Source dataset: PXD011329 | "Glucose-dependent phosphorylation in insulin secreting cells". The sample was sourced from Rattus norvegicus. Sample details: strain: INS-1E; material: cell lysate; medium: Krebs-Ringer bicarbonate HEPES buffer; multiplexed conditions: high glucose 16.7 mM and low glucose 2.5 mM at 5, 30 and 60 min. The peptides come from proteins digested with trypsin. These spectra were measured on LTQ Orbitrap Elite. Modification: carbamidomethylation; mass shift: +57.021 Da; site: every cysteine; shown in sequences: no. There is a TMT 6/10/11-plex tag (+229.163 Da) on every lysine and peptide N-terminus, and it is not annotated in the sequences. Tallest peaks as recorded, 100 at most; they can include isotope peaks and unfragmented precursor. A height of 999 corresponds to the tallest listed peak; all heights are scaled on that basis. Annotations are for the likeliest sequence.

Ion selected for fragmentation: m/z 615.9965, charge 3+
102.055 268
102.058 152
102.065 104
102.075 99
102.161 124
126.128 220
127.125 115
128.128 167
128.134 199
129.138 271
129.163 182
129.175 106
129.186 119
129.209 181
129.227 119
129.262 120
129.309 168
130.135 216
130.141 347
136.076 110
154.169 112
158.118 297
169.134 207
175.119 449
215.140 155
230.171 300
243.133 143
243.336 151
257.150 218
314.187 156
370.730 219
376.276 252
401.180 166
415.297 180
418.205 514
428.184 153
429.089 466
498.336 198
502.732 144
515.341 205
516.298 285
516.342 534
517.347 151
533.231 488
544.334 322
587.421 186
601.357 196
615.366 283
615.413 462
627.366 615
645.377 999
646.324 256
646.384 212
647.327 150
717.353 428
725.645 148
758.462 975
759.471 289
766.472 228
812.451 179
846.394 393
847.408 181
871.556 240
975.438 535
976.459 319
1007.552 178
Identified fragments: 102.055 imm E | 126.128 tag reporter | 127.125 tag reporter | 128.128 tag reporter | 128.134 tag reporter | 129.138 tag reporter | 130.135 tag reporter | 130.141 tag reporter | 175.119 y1 | 215.140 int. TL | 230.171 cleaved tag | 243.133 int. LE | 401.180 y3-NH3 | 418.205 y3 | 533.231 y4 | 544.334 b3 | 627.366 b4-H2O | 645.377 b4 | 646.384 b4 isotope | 717.353 y6 | 758.462 b5 | 759.471 b5 isotope | 846.394 y7 | 975.438 y8
Peptide: NTVTLLEEALDQDR 0.99
Modifications: only the fixed ones; Molecular formula: C75[13C]4H133N20[15N]O29; Explained intensity: 51%; Backbone bonds with an ion: 9 of 13; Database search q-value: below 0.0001; Order not fixed by the main ion series: N1-V3, A9-L10, Q12-D13